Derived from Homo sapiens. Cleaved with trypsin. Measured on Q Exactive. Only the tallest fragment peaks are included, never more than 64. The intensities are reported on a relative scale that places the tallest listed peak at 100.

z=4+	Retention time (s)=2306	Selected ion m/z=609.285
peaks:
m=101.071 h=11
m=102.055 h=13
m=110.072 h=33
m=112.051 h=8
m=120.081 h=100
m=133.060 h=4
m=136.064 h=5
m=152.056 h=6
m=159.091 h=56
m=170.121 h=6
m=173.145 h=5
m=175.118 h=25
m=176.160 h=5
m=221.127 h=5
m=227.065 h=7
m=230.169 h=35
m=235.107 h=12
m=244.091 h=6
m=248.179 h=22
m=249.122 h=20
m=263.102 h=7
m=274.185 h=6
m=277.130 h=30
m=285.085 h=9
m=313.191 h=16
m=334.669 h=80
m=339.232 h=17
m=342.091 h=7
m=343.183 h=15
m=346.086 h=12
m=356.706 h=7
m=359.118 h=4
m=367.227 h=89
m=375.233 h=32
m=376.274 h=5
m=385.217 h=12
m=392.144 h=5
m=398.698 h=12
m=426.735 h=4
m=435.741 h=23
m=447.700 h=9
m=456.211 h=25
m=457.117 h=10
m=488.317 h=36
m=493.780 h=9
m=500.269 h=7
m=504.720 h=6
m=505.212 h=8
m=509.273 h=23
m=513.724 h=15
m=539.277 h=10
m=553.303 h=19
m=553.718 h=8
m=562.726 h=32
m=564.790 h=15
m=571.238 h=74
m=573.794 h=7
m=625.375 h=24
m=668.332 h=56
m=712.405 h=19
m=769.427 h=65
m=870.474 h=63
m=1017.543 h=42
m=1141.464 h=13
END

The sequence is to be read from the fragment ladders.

Precursor m/z = 609.285, charge = 4+, neutral mass = 2433.111 Da.

The y ions, taken from the C-terminus, build up from water plus a proton (19.018):
y1 175.118: +156.100 = R
y2 274.185: +99.067 = V
y3 375.233: +101.048 = T
y4 488.317: +113.084 = L/I
y5 625.375: +137.058 = H
y6 712.405: +87.030 = S
y7 769.427: +57.022 = G
y8 870.474: +101.047 = T
y9 1017.543: +147.069 = F
What is left from the last y ion to MH+: 1416.58 = an unread stretch

We read the b series from the N-terminus, starting from a proton (1.007):
b1 367.227: +366.220 = H with the terminal +229.16
b2 553.303: +186.076 = W
b3 668.332: +115.029 = D
b? 1141.464: +473.132 = an unread stretch

From b 1141.464, y 1017.543 and the neutral mass: 276.12 = maybe E + F; order not shown

The steps fix (+229.16)-HWD(473.132 Da)(276.12 Da)FTGSHLTVR, where a mass stands for residues that they leave open. Each L may be isoleucine.

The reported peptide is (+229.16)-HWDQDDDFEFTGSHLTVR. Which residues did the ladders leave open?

- QDDD: calculated 473.139, observed 473.132
- FE: calculated 276.111, observed 276.12
Whole peptide: calculated 2433.119 Da, measured 2433.111.

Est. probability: 99%
Assignments: {"immonium Q": 101.071, "immonium E": 102.055, "immonium H": 110.072, "immonium F": 120.081, "immonium W": 159.091, "y1": 175.118, "internal FT-CO": 221.127, "tag ion": 230.169, "internal DF-CO": 235.107, "internal DQ": 244.091, "internal FT": 249.122, "internal DF": 263.102, "y2": 274.185, "y5²⁺": 313.191, "b3²⁺": 334.669, "a1": 339.232, "internal DDD": 346.086, "y6²⁺": 356.706, "internal DQD": 359.118, "b1": 367.227, "y3": 375.233, "y7²⁺": 385.217, "internal DFE": 392.144, "b4²⁺": 398.698, "y8-H2O²⁺": 426.735, "y8²⁺": 435.741, "b5-NH3²⁺": 447.700, "b5²⁺": 456.211, "y4": 488.317, "y9-H2O²⁺": 500.269, "b6-H2O²⁺": 504.720, "b6-NH3²⁺": 505.212, "y9²⁺": 509.273, "b6²⁺": 513.724, "b2": 553.303, "b7-NH3²⁺": 562.726, "y10-H2O²⁺": 564.790, "b7²⁺": 571.238, "y10²⁺": 573.794, "y5": 625.375, "b3": 668.332, "y6": 712.405, "y7": 769.427, "y8": 870.474, "y9": 1017.543, "b7": 1141.464}